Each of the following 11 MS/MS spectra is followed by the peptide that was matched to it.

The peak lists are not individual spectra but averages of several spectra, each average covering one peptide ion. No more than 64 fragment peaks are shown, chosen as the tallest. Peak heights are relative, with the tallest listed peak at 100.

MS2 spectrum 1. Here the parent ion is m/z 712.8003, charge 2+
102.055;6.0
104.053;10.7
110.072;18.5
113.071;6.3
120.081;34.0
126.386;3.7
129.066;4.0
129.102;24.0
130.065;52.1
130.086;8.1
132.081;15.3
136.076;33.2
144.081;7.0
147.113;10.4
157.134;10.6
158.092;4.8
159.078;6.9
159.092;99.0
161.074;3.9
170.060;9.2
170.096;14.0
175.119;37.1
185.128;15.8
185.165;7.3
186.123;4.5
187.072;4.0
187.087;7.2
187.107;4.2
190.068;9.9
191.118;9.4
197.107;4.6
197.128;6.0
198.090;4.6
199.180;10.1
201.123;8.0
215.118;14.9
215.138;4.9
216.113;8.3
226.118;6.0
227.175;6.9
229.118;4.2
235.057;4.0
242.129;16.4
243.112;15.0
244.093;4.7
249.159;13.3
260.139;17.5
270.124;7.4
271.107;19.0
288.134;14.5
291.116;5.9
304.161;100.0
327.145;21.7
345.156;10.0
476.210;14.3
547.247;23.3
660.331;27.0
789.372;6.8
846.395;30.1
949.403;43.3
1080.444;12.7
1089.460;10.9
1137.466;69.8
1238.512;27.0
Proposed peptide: WTGMCGELAGDER (very high, 99%)
From protein: Phosphoenolpyruvate-protein phosphotransferase (ptsI, P08839)
Annotated peaks:
175.119	y1
304.161	y2
547.247	y5
660.331	y6
789.372	y7
846.395	y8
1080.444	y10
1137.466	y11
1238.512	y12
288.134	b2
345.156	b3
158.092	y1-NH3
270.124	b2-H2O
327.145	b3-H2O
260.139	a2
129.066	int. AG
157.134	int. LA-CO
159.078	int. TG
185.128	int. LA
187.072	int. GE
235.057	int. MC
244.093	int. AGD
102.055	imm(E)
104.053	imm(M)
159.092	imm(W)

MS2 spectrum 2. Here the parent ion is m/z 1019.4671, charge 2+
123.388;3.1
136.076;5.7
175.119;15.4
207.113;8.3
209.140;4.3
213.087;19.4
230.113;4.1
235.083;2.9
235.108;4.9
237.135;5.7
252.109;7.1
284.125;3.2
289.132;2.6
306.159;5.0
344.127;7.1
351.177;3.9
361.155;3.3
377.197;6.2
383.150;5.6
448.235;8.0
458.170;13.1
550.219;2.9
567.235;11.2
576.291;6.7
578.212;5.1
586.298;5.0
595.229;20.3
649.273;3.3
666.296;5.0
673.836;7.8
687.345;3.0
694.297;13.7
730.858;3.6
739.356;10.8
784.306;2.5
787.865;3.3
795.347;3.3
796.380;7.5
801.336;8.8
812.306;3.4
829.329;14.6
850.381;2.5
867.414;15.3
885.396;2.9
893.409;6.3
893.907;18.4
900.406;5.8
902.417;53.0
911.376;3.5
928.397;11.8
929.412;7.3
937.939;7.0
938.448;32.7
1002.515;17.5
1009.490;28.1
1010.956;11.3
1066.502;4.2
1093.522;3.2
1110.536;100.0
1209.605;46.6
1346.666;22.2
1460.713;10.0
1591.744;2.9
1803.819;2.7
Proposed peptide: YAPDMNHVTAAQYQAAMR (very high, 99%)
From protein: Cytochrome bd-II ubiquinol oxidase subunit 1 (appC, P26459)
Annotated peaks:
175.119	y1
306.159	y2
377.197	y3
448.235	y4
576.291	y5
739.356	y6
867.414	y7
938.448	y8
1009.490	y9
1110.536	y10
1209.605	y11
1346.666	y12
673.836	y12²⁺
1460.713	y13
730.858	y13²⁺
1591.744	y14
796.380	y14²⁺
1803.819	y16
902.417	y16²⁺
937.939	y17²⁺
235.108	b2
829.329	b7
928.397	b8
289.132	y2-NH3
850.381	y7-NH3
1093.522	y10-NH3
787.865	y14-NH3²⁺
893.409	y16-H2O²⁺
893.907	y16-NH3²⁺
929.412	y17-NH3²⁺
812.306	b7-NH3
911.376	b8-NH3
207.113	a2
801.336	a7
900.406	a8
1010.956	precursor-NH3²⁺
209.140	int. HV-CO
213.087	int. PD
237.135	int. HV
252.109	int. NH
284.125	int. APD
344.127	int. PDM
351.177	int. NHV
383.150	int. MNH
458.170	int. PDMN
595.229	int. PDMNH
694.297	int. PDMNHV
136.076	imm(Y)

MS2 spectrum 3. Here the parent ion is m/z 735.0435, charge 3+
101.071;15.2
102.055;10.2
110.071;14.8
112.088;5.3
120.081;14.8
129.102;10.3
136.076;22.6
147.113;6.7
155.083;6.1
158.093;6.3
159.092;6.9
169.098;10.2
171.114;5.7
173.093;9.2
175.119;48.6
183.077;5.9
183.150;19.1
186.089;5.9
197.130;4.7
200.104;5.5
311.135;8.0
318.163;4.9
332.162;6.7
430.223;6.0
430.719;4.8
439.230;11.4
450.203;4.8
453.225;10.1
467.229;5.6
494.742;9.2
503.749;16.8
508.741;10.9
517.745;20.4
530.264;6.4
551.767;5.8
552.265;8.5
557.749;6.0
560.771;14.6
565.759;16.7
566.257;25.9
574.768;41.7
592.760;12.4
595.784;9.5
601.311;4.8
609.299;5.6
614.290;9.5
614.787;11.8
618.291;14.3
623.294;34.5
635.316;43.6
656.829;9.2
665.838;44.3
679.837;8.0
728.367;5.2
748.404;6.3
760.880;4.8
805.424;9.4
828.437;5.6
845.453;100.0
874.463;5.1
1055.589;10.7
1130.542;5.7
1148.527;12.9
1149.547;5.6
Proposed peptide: EAQQLLALENPLPLPAYER + a potassium ion in place of a proton (+37.956 Da) (site open) (high, 90%)
From protein: Glycine--tRNA ligase alpha subunit (glyQ, P00960)
Annotated peaks:
175.119	y1
467.229	y3
635.316	y5
318.163	y5²⁺
748.404	y6
845.453	y7
1055.589	y9
1148.527	b10
158.093	y1-NH3
450.203	y3-NH3
618.291	y5-NH3
828.437	y7-NH3
1130.542	b10-H2O
332.162	int. PAY
101.071	imm(Q)
102.055	imm(E)
112.088	imm(R-NH3)
136.076	imm(Y)
1149.547	b10 iso1

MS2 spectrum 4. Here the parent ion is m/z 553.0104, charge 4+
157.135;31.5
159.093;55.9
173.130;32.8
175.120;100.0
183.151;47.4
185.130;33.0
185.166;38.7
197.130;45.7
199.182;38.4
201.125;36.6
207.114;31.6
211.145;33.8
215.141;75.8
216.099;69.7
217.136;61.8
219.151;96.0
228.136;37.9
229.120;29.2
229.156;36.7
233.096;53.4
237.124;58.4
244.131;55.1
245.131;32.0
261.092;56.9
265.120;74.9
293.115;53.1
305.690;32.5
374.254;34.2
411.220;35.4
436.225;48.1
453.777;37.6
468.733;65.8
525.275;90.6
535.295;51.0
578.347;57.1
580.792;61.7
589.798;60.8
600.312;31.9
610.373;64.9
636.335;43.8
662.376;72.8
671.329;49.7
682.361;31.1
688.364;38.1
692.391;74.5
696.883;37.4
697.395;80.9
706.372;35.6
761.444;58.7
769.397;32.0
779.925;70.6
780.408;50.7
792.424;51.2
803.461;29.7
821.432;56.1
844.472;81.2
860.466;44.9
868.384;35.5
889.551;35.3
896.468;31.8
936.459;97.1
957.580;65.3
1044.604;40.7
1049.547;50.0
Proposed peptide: YDKSSWTYELDENGFAKR (very high, 99%)
From protein: Formate dehydrogenase-O major subunit (fdoG, P32176)
Annotated peaks:
175.120	y1
374.254	y3
578.347	y5
692.391	y6
821.432	y7
411.220	y7²⁺
936.459	y8
468.733	y8²⁺
1049.547	y9
525.275	y9²⁺
589.798	y10²⁺
671.329	y11²⁺
868.384	b7
580.792	y10-H2O²⁺
261.092	b2-H2O
159.093	imm(W)

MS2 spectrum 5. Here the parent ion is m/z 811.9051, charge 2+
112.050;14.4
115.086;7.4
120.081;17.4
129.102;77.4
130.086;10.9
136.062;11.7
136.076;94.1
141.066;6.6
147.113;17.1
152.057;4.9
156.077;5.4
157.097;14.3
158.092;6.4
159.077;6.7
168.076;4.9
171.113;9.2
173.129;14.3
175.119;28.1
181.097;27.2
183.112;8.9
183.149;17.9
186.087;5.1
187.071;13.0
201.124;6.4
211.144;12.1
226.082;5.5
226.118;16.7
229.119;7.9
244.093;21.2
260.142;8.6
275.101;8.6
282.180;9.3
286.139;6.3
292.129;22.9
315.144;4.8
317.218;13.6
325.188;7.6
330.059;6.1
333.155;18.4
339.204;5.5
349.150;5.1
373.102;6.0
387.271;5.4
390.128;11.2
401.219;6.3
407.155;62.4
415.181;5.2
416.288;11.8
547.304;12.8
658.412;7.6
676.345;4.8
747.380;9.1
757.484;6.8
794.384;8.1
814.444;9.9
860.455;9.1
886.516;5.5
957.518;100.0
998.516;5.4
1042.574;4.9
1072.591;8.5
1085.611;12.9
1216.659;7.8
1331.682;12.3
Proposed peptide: YQDMKPLAEQMLR (very high, 99%)
Annotated peaks:
175.119	y1
547.304	y4
676.345	y5
747.380	y6
957.518	y8
1085.611	y9
1216.659	y10
1331.682	y11
292.129	b2
407.155	b3
158.092	y1-NH3
275.101	b2-NH3
390.128	b3-NH3
183.149	int. PL-CO
211.144	int. PL
244.093	int. QD
260.142	int. MK
282.180	int. PLA
136.076	imm(Y)

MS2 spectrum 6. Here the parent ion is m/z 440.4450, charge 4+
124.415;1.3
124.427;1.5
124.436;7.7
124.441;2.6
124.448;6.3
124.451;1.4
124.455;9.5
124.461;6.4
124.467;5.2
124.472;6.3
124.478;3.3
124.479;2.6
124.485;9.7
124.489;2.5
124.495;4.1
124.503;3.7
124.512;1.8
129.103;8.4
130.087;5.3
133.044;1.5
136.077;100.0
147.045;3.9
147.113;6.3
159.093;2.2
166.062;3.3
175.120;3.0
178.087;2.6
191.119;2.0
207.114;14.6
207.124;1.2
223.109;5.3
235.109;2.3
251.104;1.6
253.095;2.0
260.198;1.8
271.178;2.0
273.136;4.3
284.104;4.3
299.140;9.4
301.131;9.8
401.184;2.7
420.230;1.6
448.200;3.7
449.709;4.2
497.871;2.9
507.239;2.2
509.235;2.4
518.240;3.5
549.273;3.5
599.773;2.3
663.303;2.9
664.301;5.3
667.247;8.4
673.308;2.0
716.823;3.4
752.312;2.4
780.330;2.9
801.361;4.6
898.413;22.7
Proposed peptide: YYSFYHPHDEC(cam)LK (very high, 99%)
From protein: Putative lipopolysaccharide heptosyltransferase 4 (waaU, P27242)
Annotated peaks:
147.113	y1
260.198	y2
420.230	y3
549.273	y4
664.301	y5
801.361	y6
401.184	y6²⁺
898.413	y7
449.709	y7²⁺
518.240	y8²⁺
599.773	y9²⁺
673.308	y10²⁺
716.823	y11²⁺
129.103	y1-H2O
130.087	y1-NH3
509.235	y8-H2O²⁺
299.140	a2
207.114	int. SF-CO
223.109	int. YS-CO
235.109	int. SF
251.104	int. YS
253.095	int. HD
273.136	int. YH-CO
301.131	int. YH
448.200	int. FYH
752.312	int. PHDEC(cam)L
133.044	imm(C(cam))
136.077	imm(Y)

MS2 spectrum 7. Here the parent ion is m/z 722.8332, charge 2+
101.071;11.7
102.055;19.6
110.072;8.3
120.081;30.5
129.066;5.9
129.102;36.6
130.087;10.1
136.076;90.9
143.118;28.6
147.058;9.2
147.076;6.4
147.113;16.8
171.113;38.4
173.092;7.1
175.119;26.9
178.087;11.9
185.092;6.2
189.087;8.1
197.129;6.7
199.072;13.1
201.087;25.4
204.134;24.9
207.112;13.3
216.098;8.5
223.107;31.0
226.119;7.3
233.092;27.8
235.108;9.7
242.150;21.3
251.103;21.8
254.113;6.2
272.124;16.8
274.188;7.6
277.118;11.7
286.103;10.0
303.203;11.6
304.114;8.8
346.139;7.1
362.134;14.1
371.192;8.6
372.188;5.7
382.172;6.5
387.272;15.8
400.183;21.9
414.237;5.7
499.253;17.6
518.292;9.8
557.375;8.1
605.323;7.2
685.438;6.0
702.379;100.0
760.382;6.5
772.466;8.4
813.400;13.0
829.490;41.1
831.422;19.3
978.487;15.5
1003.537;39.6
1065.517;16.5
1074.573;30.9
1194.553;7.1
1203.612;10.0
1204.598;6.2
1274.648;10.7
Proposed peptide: YSESFEPSSQVGK (very high, 99%)
From protein: Ferrichrome outer membrane transporter/phage receptor (fhuA, P06971)
Annotated peaks:
147.113	y1
204.134	y2
303.203	y3
518.292	y5
605.323	y6
702.379	y7
831.422	y8
978.487	y9
1065.517	y10
1194.553	y11
251.103	b2
129.102	y1-H2O
130.087	y1-NH3
414.237	y4-NH3
813.400	y8-H2O
233.092	b2-H2O
362.134	b3-H2O
223.107	a2
185.092	int. PS
207.112	int. SF-CO
216.098	int. SQ
235.108	int. SF
254.113	int. PSS-H2O
272.124	int. PSS
277.118	int. FE
286.103	int. SES-H2O
304.114	int. SES
372.188	int. SQVG
400.183	int. PSSQ
499.253	int. PSSQV
101.071	imm(Q)
102.055	imm(E)
120.081	imm(F)
136.076	imm(Y)

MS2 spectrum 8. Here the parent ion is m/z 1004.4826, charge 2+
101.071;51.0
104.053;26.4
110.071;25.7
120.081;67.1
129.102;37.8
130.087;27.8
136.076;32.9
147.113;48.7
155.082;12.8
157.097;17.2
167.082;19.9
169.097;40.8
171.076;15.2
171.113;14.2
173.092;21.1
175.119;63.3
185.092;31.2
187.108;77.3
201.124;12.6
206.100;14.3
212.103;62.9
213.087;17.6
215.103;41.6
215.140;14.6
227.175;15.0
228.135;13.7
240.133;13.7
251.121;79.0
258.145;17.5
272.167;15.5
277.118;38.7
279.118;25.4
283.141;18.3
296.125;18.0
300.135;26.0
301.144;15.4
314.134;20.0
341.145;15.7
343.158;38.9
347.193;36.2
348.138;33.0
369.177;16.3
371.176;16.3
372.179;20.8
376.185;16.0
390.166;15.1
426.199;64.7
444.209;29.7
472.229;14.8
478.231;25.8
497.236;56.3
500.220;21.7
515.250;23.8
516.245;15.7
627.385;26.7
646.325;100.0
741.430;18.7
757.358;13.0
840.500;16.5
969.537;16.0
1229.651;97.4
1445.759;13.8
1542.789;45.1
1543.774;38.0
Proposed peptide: DVQTAVF(deam)EIETQPAMAEK (high, 90%)
From protein: Acetolactate synthase isozyme 1 large subunit (ilvB, P08142)
Annotated peaks:
147.113	y1
347.193	y3
478.231	y4
646.325	y6
215.103	b2
343.158	b3
444.209	b4
515.250	b5
129.102	y1-H2O
130.087	y1-NH3
258.145	y2-H2O
757.358	y7-NH3
426.199	b4-H2O
497.236	b5-H2O
187.108	a2
300.135	int. PAM
371.176	int. PAMA
372.179	int. EIE
500.220	int. PAMAE
101.071	imm(Q)
104.053	imm(M)
120.081	imm(F)

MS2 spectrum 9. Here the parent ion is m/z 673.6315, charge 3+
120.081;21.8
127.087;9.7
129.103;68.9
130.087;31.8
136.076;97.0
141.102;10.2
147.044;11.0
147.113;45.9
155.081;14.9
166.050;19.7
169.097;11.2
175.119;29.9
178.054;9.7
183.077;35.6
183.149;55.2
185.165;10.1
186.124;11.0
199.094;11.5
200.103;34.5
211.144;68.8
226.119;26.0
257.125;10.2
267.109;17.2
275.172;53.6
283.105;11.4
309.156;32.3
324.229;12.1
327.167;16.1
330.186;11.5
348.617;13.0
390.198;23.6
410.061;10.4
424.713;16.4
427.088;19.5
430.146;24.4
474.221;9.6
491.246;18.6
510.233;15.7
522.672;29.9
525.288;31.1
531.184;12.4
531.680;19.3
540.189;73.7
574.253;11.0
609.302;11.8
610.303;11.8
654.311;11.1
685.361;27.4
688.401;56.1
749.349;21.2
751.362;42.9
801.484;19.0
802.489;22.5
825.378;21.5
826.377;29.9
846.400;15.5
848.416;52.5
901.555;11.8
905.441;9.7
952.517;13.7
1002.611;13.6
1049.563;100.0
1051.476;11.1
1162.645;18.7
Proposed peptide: AQGDM(ox)PAYGYTPPYTDGAK (very high, 99%)
Annotated peaks:
147.113	y1
275.172	y3
390.198	y4
491.246	y5
654.311	y6
751.362	y7
848.416	y8
424.713	y8²⁺
200.103	b2
257.125	b3
129.103	y1-H2O
130.087	y1-NH3
474.221	y5-NH3
183.077	b2-NH3
574.253	int. PPYTD
136.076	imm(Y)

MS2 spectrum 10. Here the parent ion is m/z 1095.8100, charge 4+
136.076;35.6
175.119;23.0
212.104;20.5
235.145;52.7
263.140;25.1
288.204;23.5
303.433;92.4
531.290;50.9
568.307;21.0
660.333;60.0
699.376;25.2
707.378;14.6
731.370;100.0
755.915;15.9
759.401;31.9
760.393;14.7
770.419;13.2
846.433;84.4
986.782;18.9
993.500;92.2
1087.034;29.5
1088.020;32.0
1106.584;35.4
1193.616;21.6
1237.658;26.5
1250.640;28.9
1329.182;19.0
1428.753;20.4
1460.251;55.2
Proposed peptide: YVPEDRPIVVTGALYQLTKTNNLM(ox)ADPNGSLFSVEGGEIR (high, 90%)
Annotated peaks:
175.119	y1
288.204	y2
531.290	y5
660.333	y6
759.401	y7
846.433	y8
993.500	y9
1106.584	y10
1193.616	y11
1250.640	y12
731.370	y14²⁺
263.140	b2
699.376	b13²⁺
755.915	b14²⁺
1460.251	b26²⁺
235.145	a2
212.104	int. PN
136.076	imm(Y)
760.393	y7 iso1

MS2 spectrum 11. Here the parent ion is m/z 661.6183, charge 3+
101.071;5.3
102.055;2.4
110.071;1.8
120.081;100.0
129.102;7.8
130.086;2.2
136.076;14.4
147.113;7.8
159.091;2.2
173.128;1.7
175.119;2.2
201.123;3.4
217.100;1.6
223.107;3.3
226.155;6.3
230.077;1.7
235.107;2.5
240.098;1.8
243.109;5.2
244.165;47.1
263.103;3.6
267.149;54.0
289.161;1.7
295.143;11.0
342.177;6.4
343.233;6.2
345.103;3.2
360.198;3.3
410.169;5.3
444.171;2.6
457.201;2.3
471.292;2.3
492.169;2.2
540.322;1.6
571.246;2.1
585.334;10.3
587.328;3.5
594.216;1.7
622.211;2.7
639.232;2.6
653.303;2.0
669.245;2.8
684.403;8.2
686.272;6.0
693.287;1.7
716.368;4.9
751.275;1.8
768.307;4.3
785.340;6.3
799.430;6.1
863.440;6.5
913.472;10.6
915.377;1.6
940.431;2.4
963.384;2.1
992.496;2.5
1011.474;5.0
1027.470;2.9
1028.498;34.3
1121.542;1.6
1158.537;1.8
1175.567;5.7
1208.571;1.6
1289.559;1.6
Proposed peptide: YSQWEDFSGDQSYKDK (high, 90%)
From protein: Uncharacterized lipoprotein GfcD (gfcD, P75882)
Annotated peaks:
147.113	y1
940.431	y8
1027.470	y9
1289.559	y11
129.102	y1-H2O
130.086	y1-NH3
223.107	a2
101.071	imm(Q)
102.055	imm(E)
120.081	imm(F)
136.076	imm(Y)
159.091	imm(W)

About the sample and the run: Sample organism: Escherichia coli. These are HCD spectra.